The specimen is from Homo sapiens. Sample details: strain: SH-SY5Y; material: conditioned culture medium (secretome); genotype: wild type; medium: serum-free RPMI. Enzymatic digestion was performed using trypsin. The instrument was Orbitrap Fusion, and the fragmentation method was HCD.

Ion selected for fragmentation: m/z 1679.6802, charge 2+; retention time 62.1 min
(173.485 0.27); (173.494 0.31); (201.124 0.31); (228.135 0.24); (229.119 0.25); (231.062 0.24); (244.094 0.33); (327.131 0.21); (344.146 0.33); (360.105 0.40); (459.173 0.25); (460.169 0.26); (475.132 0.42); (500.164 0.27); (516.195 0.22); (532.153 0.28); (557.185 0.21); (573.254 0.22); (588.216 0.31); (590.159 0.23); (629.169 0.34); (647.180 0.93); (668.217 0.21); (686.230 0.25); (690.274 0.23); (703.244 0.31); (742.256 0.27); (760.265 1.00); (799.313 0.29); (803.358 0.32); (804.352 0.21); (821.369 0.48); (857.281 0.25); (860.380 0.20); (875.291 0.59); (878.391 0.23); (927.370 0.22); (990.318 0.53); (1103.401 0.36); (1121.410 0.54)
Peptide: INETDTFGPGDDDEIQFDDIGDDDEDIDDI 60%
Fragment ions: 1121.41 y10 | 821.37 b7 | 475.13 internal DDDE | 360.11 internal DDE | 1103.40 y10-H2O | 344.15 y3-H2O | 803.36 b7-H2O | 500.16 internal PGDDD | 460.17 internal NETD | 229.12 y2-H2O | 459.17 internal DIDD | 228.14 b2 | 878.39 b8 | 573.25 b5 | 327.13 internal GPGD | 860.38 b8-H2O